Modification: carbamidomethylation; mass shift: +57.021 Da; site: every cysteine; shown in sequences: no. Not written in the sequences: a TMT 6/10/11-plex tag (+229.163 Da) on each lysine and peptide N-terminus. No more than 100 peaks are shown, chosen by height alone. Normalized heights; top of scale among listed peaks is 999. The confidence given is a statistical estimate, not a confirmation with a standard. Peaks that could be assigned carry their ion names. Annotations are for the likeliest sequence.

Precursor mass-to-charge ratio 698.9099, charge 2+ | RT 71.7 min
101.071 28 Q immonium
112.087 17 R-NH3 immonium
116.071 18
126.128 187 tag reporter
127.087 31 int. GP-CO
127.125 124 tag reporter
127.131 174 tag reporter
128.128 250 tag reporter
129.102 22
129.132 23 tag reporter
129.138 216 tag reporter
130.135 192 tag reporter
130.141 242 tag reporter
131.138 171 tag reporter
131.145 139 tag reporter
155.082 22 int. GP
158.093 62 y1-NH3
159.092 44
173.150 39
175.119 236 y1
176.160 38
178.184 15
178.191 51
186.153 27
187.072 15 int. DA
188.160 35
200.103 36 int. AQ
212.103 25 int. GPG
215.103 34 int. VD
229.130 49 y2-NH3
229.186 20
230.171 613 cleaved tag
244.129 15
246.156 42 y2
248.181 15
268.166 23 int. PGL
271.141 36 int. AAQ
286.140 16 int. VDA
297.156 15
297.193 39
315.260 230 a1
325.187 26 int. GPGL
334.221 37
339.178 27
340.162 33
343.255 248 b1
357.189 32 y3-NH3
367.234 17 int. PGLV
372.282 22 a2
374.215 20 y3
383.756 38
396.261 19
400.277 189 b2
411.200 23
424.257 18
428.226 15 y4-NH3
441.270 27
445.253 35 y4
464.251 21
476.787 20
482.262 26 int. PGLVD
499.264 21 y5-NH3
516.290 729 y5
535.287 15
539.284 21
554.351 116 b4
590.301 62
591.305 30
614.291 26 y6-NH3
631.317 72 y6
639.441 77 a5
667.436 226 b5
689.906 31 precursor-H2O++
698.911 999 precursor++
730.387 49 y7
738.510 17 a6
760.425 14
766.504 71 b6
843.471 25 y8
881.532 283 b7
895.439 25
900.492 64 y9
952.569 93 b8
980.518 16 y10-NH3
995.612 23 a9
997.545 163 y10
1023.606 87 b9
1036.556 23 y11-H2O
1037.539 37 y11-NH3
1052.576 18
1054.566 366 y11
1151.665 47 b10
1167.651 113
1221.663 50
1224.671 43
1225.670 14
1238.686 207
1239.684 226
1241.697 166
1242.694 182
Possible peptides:
1. LGPGLVDAAQAR: 99%
Modified residues: only the fixed ones
Error: +1.1 ppm
Bond coverage: 11 of 11
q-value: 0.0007
Species: Homo sapiens
Measured neutral mass: 1395.805 Da
Residues the ladder does not order: none

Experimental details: Taxonomy: Homo sapiens. The study examines how exposure to conventional glucose-based peritoneal dialysis fluid changes the proteome of peritoneal vascular endothelium. Omental arterioles were micro-dissected from biopsies of children on peritoneal dialysis and of age-matched controls with normal renal function, then compared by TMT multiplexed proteomics; a parallel in vitro endothelial cell model tested dialysis fluid with and without alanyl-glutamine. enzyme=trypsin. Which instrument and fragmentation? Q Exactive and HCD.